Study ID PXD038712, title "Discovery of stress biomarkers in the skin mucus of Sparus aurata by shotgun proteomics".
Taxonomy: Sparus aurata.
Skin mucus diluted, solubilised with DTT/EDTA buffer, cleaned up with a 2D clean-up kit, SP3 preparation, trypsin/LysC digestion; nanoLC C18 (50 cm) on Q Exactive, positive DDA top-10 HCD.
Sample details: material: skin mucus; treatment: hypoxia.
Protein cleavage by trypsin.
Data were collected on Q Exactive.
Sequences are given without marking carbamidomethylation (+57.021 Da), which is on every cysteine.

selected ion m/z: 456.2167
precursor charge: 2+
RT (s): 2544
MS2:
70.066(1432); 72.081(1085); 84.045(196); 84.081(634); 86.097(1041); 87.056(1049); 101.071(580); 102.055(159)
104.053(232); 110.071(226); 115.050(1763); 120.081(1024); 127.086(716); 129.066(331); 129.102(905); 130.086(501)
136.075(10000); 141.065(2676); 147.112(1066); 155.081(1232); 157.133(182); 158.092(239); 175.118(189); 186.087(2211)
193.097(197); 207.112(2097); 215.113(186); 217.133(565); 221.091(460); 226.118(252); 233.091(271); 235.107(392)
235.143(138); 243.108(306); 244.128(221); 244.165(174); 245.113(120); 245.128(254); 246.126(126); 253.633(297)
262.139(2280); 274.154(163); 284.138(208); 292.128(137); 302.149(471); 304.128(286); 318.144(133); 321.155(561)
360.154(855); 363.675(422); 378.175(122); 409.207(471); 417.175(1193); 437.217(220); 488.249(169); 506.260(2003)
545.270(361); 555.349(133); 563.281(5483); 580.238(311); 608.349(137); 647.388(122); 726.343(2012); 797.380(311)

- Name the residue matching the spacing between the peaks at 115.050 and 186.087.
  The interval measures 71.037 and matches alanine (A), residue mass 71.037.

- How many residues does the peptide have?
  It has 9 residues.

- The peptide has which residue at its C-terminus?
  K, that is, lysine.

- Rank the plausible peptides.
  - GGAYGPFDK	0.99

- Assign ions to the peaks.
  147.112 y1
262.139 y2
409.207 y3
506.260 y4
253.633 y4++
563.281 y5
726.343 y6
363.675 y6++
797.380 y7
115.050 b2
186.087 b3
129.102 y1-H2O
130.086 y1-NH3
244.128 y2-H2O
245.113 y2-NH3
488.249 y4-H2O
545.270 y5-H2O
87.056 a2
158.092 a3
101.071 int GA-CO
127.086 int GP-CO
129.066 int GA
155.081 int GP
193.097 int YG-CO
207.112 int AY-CO
217.133 int PF-CO
221.091 int YG
235.107 int AY
245.128 int PF
292.128 int GAY
302.149 int GPF
318.144 int YGP
360.154 int PFD
417.175 int GPFD
70.066 immonium P
84.081 immonium K-NH3
120.081 immonium F
136.075 immonium Y

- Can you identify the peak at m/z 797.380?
  m/z 797.380 corresponds to y7, i.e. the last 7 residues (AYGPFDK), charge 1+.

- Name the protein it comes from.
  C1q domain-containing protein (LOC115590224, A0A671W0M6), residues 73 to 81 (shared; other genes: 1).

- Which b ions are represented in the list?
  b2 and b3.

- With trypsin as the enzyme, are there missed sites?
  None present.